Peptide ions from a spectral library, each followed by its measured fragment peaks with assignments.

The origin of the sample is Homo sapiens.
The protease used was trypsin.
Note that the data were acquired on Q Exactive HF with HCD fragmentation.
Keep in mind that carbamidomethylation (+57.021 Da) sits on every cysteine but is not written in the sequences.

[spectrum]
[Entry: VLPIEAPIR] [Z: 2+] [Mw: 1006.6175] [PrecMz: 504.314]
120.081|106
129.102|127
133.086|46
136.076|104
147.113|60
149.045|175
152.107|65
167.056|113
173.129|103
175.119|123 <y1>
183.149|450
185.165|266 <a2>
188.070|39
197.129|94
199.181|157
200.103|76
201.112|62
201.123|41
211.144|111
213.160|68 <b2>
214.118|54
215.140|55
216.098|45
219.102|68
221.096|158
227.176|70
237.112|92
239.106|999
243.134|42
257.069|67
281.051|51
282.051|52
287.172|37
299.062|170
301.060|74
304.091|42
305.104|87
321.059|47
322.061|53
340.187|48 <internal PIE>
345.977|55
356.220|38
366.699|117
368.230|55 <y3-NH3>
385.256|97 <y3>
398.240|255 <y7++>
399.210|46
400.985|48
416.035|71
418.995|62
424.212|40
445.273|75
456.292|193 <y4>
486.143|230
490.258|82
519.242|43
536.269|111
555.313|45
567.323|37 <y5-H2O>
585.335|498 <y5>
698.420|275 <y6>
732.389|318
795.473|415 <y7>
847.415|86
Confidence: high, 99%

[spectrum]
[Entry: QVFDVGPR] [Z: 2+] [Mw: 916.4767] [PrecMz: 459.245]
120.081|999 <Imm-F>
129.102|193
130.086|105
136.075|42
147.113|138
155.118|50
158.974|53
175.119|117 <y1>
182.129|524
183.113|352
186.123|48
187.108|50
200.139|320 <a2>
204.134|240
210.123|163 <b2-H2O>
211.107|34 <b2-NH3>
217.097|43
228.133|62 <b2>
235.107|59 <internal FD-CO>
239.106|179
241.015|77
241.038|29
241.055|90
241.068|98
255.145|71 <y2-NH3>
257.033|124
259.026|76
259.065|214
263.102|177 <internal FD>
271.075|53
272.172|60 <y2>
273.005|829
275.043|110
291.016|153
312.167|113 <y3-NH3>
327.052|112
329.193|373 <y3>
345.062|42
351.202|114
353.145|100
369.149|32
395.164|84
410.165|33
411.234|30 <y4-NH3>
413.138|63
426.198|27
427.197|45
428.261|741 <y4>
436.182|113
439.154|111
441.133|30
441.171|84
450.240|203 <p-H2O++>
454.193|310
472.219|103 <b4-H2O>
539.281|93
543.288|388 <y5>
549.266|72
567.277|160
621.332|45
690.356|738 <y6>
750.380|42
789.428|54 <y7>
820.420|32
Confidence: high, 99%

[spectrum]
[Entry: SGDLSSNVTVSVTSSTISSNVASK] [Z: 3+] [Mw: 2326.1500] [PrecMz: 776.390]
120.081|203
129.102|291 <y1-H2O>
130.086|133 <y1-NH3>
131.118|190
136.076|446
147.113|344 <y1>
157.097|158
159.092|288
159.113|145
161.092|245
163.112|144
173.129|180
184.994|133
185.092|217
185.165|321
187.144|142
189.087|173
190.082|131
200.139|169
201.123|211
202.083|152
213.088|144
216.097|195
228.135|172
234.145|211 <y2>
239.106|999
242.150|259
258.108|151
260.088|874 <b3>
270.145|146
289.114|144 <internal SSN>
305.182|226 <y3>
345.176|186 <a4>
357.177|190
373.173|182 <b4>
388.182|187 <internal SSNV>
393.710|248
466.242|131
494.236|156
501.265|163 <y5-NH3>
536.343|236
561.299|251
586.301|136
605.326|291 <y6>
636.314|137
647.318|186
664.341|217
670.310|211
682.345|174
692.359|921 <y7>
699.321|154
712.462|195
760.345|204 <b8>
786.414|236
805.443|350 <y8>
906.489|259 <y9>
942.457|175 <b10-H2O>
993.518|248 <y10>
1080.556|315 <y11>
1083.490|133
1181.599|268 <y12>
1225.588|158
1311.628|190
1924.626|138
Confidence: high, 99%

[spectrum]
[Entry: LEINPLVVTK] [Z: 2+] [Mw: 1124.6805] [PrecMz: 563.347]
120.081|440
129.102|415 <y1-H2O>
130.065|220
130.086|139 <y1-NH3>
131.118|389
132.081|97
132.102|211
133.086|105
136.075|250
147.112|257 <y1>
159.091|511
170.060|391
175.119|194
180.102|86
183.113|168
185.128|96
197.129|139
200.139|159
201.123|189
211.145|151
212.103|169
215.139|792 <a2>
216.102|78
217.082|99
225.123|215 <b2-H2O>
226.118|101
228.134|173
235.119|77
239.105|999
242.150|455
243.133|866 <b2>
248.161|101 <y2>
253.094|92
272.172|169
286.140|153
310.214|157 <internal PLV>
316.130|91
325.187|177 <internal INP>
347.230|157 <y3>
385.256|149
409.219|159
409.280|117 <internal PLVV>
421.174|100
422.238|133
424.256|104 <internal NPLV>
438.271|106 <internal INPL>
446.299|133 <y4>
497.755|89
569.307|215
656.433|544 <y6>
662.311|95
684.335|126
730.398|243
770.473|302 <y7>
785.383|206
808.382|114
809.382|287
810.382|314
883.560|206 <y8>
884.451|237
938.431|118
939.431|241
958.512|93
995.483|82
Confidence: high, 99%

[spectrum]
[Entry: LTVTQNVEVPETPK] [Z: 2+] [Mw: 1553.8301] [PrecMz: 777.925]
120.081|166
136.538|116
155.537|109
173.129|108 <internal TV-CO>
187.144|153 <a2>
187.716|127
197.129|267 <b2-H2O>
201.123|201 <internal TV>
215.139|156 <b2>
216.098|171
230.113|137 <internal TQ>
239.106|135
244.166|388 <y2>
270.650|107
278.813|124
296.197|258 <b3-H2O>
328.150|217 <internal PET>
345.214|152 <y3>
571.308|999 <y5>
670.377|199 <y6>
799.420|430 <y7>
898.490|186 <y8>
924.080|110
1012.536|288 <y9>
1013.524|171
1135.128|118
1241.635|203 <y11>
Confidence: high, 99%